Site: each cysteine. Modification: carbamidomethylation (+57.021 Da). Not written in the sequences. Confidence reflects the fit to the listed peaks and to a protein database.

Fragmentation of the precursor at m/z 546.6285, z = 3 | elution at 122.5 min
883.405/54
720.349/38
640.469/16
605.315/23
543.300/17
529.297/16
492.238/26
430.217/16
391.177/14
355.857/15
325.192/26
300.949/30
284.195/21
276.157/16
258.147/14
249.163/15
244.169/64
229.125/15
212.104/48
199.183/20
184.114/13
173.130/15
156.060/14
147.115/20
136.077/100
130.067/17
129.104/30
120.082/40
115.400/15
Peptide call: GAMGIILVYDITDEK [near certain]
Theoretical neutral mass: 1636.8382 Da | Backbone bonds with an ion: 9 of 14 | Observed mass: 1636.864 Da | Order taken from the database: G1-I5, L7-V8
Peak identities:
Y immonium 136.077
y7+ 883.405
y6+ 720.349
y1-H2O+ 129.104
y4+ 492.238
y5+ 605.315
y1+ 147.115
y2-NH3++ 130.067
b6+ 543.300
y2+ 276.157
b5+ 430.217
y3+ 391.177
y2-H2O+ 258.147

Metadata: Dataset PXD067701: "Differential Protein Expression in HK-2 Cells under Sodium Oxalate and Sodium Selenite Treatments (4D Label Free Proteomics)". Taxonomy: Homo sapiens. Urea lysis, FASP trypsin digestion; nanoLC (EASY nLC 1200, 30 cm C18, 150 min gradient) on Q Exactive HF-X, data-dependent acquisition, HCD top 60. Sample conditions: strain: HK-2; material: cells; treatment: sodium oxalate. Digestion: trypsin. Peptides were fragmented with HCD.